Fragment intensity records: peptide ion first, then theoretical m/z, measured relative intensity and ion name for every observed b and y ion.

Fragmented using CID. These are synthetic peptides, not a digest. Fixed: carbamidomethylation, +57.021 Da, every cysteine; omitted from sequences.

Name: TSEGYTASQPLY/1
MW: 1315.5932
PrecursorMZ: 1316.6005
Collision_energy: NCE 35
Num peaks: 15
392.218 71 y3
520.277 118 y4
538.214 47 b5
607.309 47 y5
639.262 35 b6
678.346 47 y6
710.299 129 b7
779.393 188 y7
797.331 59 b8
925.390 999 b9
942.457 24 y8
999.478 59 y9
1022.443 24 b10
1128.521 47 y10
1135.527 329 b11

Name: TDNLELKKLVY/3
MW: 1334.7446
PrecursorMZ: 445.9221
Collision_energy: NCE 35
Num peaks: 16
182.081 120 y1
217.082 140 b2
261.668 50 y4++
281.150 20 y2
325.715 20 y5++
331.125 30 b3
382.257 420 y6++
503.321 210 y8++
522.329 40 y4
528.308 50 b9++
560.342 999 y9++
573.251 70 b5
577.843 180 b10++
617.856 939 y10++
650.424 20 y5
763.508 20 y6

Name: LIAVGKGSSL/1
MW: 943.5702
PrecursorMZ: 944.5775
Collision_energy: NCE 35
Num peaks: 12
298.213 90 b3
397.281 130 b4
454.302 110 b5
491.282 230 y5
548.304 699 y6
582.397 230 b6
639.419 310 b7
647.372 460 y7
718.409 689 y8
726.451 529 b8
813.483 999 b9
831.493 290 y9

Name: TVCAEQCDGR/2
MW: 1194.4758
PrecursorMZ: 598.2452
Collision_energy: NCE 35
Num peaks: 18
175.119 20 y1
201.123 100 b2
232.140 100 y2
347.167 120 y3
361.154 130 b3
432.191 80 b4
498.187 999 y8++
507.198 180 y4
547.721 20 y9++
561.234 60 b5
635.257 240 y5
689.292 40 b6
764.299 210 y6
835.336 280 y7
849.323 40 b7
964.350 50 b8
995.367 529 y8
1021.371 20 b9

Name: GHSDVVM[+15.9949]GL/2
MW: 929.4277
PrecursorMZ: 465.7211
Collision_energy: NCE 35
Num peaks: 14
189.123 440 y2
248.611 20 b5++
336.159 769 y3
371.663 160 b7++
397.147 20 b4
400.174 260 b8++
435.227 210 y4
437.210 10 y8++
496.215 210 b5
534.296 20 y5
595.283 819 b6
736.355 10 y7
742.319 999 b7
799.340 240 b8

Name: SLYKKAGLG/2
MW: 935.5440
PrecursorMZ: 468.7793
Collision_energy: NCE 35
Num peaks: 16
189.123 20 y2
201.123 150 b2
246.644 10 b4++
317.182 20 y4
346.211 20 b6++
364.187 30 b3
368.721 999 y7++
425.263 130 y8++
431.263 20 b8++
445.277 240 y5
492.282 10 b4
573.372 390 y6
620.377 20 b5
691.414 30 b6
736.435 659 y7
748.435 20 b7

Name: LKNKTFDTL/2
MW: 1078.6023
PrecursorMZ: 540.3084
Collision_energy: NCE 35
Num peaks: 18
233.150 90 y2
242.186 120 b2
293.190 20 b5++
356.229 50 b3
366.724 20 b6++
424.237 240 b7++
474.761 999 b8++
483.766 410 y8++
484.324 180 b4
495.245 70 y4
585.372 60 b5
596.293 20 y5
724.388 100 y6
732.440 40 b6
838.430 579 y7
847.467 120 b7
948.515 70 b8
966.525 30 y8

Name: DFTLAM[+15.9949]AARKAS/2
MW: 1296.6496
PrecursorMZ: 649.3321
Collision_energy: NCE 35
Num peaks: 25
263.103 51 b2
305.182 34 y3
364.150 85 b3
375.700 17 y7++
411.219 51 y8++
461.283 119 y4
467.761 51 y9++
477.234 51 b4
497.245 17 b9++
518.284 169 y10++
532.320 152 y5
548.271 102 b5
561.292 85 b10++
591.819 576 y11++
596.811 999 b11++
603.357 254 y6
695.307 34 b6
750.393 135 y7
766.344 17 b7
821.430 203 y8
837.381 34 b8
934.514 51 y9
993.482 102 b9
1035.562 17 y10
1121.577 17 b10

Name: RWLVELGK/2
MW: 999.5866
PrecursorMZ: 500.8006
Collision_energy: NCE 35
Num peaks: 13
147.113 50 y1
204.134 210 y2
317.218 569 y3
343.188 20 b2
446.261 80 y4
456.272 70 b3
545.329 50 y5
555.340 190 b4
658.413 30 y6
684.383 999 b5
797.467 519 b6
844.493 100 y7
854.488 460 b7

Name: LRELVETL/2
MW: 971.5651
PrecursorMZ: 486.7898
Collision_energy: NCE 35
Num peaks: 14
233.150 579 y2
270.192 70 b2
362.192 410 y3
370.719 20 b6++
399.235 40 b3
421.243 869 b7++
430.248 70 y7++
461.261 100 y4
512.319 210 b4
611.388 989 b5
703.387 70 y6
740.430 999 b6
841.478 689 b7
859.488 20 y7